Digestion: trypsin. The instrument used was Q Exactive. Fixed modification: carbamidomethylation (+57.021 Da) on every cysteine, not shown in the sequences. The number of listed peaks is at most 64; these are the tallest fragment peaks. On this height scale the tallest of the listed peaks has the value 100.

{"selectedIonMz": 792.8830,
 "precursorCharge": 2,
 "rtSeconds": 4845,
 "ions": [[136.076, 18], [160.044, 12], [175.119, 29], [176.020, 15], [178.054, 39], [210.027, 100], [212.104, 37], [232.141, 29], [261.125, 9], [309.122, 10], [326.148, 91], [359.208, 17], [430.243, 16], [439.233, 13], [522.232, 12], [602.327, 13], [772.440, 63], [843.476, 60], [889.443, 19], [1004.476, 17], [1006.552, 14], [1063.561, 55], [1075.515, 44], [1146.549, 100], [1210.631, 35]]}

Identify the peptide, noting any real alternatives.
GTSEFGYAGLTAAPSR
Posterior probability: 99%

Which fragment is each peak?
772.44: y8
843.48: y9
1063.56: y11
1210.63: y12
175.12: y1
136.08: Y immonium
359.21: y3
430.24: y4
1006.55: y10
602.33: y6
522.23: b5